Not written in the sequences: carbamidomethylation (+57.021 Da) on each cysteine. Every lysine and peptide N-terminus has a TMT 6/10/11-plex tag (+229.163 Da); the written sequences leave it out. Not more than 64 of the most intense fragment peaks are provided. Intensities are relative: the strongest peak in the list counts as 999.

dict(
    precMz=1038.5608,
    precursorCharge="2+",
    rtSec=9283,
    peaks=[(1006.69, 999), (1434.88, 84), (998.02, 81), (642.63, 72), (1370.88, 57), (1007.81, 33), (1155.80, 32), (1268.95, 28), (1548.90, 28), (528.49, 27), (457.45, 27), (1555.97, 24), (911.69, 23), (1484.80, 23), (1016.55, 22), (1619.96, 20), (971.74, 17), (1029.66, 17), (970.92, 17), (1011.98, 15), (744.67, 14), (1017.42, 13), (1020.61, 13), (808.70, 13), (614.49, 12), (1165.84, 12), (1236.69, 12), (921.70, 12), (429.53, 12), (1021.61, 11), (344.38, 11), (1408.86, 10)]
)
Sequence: NIANPTAMLLSATNM[Oxidation]LR (99%)
Chemical formula: C85[13C]4H155N24[15N]O27S2; Matched intensity: 22%; Cleavages seen: 7 of 16; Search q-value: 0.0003; Protein: Isocitrate dehydrogenase [NAD] subunit, mitochondrial (Idh3b, Q91VA7); Residues: 317-333; Observed mass: 2075.107 Da
Peak annotations: 1434.88 y13, 642.63 b4, 1155.80 b9, 1268.95 b10, 1548.90 y14, 528.49 b3, 457.45 b2, 911.69 b7, 1016.55 y9-H2O, 1619.96 y15, 1017.42 y9-H2O 13C, 344.38 b1

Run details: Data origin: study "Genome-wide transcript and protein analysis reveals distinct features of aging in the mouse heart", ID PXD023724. The sample originates from Mus musculus. Sample conditions: strain: Diversity Outbred; material: heart; mixed in run: 10 mice of ages 6, 12 and 18 months, both sexes. The peptides result from digestion with trypsin. Instrument: Orbitrap Fusion, CID. Fragment masses are of low resolution, good to about 0.5 m/z.